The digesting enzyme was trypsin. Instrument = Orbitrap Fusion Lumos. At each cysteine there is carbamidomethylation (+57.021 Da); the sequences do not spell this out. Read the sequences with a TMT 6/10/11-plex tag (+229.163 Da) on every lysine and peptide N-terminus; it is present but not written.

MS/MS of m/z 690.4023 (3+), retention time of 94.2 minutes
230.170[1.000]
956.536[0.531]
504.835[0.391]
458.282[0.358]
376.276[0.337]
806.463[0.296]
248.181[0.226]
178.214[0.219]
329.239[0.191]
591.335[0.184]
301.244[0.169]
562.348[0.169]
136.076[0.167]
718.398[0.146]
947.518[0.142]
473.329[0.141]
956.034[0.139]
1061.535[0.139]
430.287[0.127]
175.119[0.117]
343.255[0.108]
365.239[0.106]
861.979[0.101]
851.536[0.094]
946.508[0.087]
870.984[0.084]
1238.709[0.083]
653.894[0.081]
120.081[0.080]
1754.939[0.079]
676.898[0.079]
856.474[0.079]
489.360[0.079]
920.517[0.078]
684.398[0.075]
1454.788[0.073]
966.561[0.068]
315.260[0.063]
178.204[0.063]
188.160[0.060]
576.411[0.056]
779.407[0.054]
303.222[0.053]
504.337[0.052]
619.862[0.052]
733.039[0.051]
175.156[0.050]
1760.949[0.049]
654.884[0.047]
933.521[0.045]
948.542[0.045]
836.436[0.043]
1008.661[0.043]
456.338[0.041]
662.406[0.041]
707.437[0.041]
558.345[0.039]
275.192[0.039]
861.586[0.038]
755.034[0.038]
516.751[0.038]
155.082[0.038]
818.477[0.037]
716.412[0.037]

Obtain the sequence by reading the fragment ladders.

The neutral mass is 2068.185 Da for the 3+ precursor at m/z 690.4023.

Here is the y series, read from the C-terminus and starting from water plus a proton (19.018):
y1 376.276: +357.258 = K(+229.16)
y3 861.586: +485.310 = a mass that would fit K(+229.16) + Q
y4 1008.661: +147.075 = F
y6 1238.709: +230.048 = maybe D + D
Subtracting the last y ion from MH+: 830.48 = an unassigned stretch

In the b series, reading runs from the N-terminus and begins at a proton (1.007):
b1 329.239: +328.232 = V with the terminal +229.16
b2 458.282: +129.043 = maybe E
b4 718.398: +260.116 = a mass that would fit L/I + M(+15.99), or P + Y
b6 946.508: +228.110 = a mass that would fit D + L/I, or E + V, or M + P
b7 1061.535: +115.027 = D

The complement of y 1238.709 lies 113.09 from b 718.398: L/I
The complement of y 1238.709 lies 115.02 from b 946.508: D

That gives V[129.043 Da][260.116 Da]LDDF[485.310 Da]K; these steps do not settle the rest. L = Leu or Ile.

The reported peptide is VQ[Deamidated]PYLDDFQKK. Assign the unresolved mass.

Q[Deamidated] accounts for the 129.043 gap (calc. 129.043).
PY accounts for the 260.116 gap (calc. 260.116).
QK[TMT6plex] accounts for the 485.310 gap (calc. 485.316).
Whole peptide: calculated 2068.181 Da, measured 2068.185.

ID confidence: confident
Identified fragments:
| m/z | ion |
|---|---|
| 376.276 | y1 |
| 861.586 | y3 |
| 1008.661 | y4 |
| 504.835 | y4^2 |
| 562.348 | y5^2 |
| 1238.709 | y6 |
| 619.862 | y6^2 |
| 806.463 | y9^2 |
| 870.984 | y10^2 |
| 329.239 | b1 |
| 458.282 | b2 |
| 718.398 | b4 |
| 946.508 | b6 |
| 1061.535 | b7 |
| 861.979 | y10-H2O^2 |
| 301.244 | a1 |
| 430.287 | a2 |
| 684.398 | p-H2O^3 |
| 120.081 | imm. F |
| 136.076 | imm. Y |
| 230.170 | cleaved tag |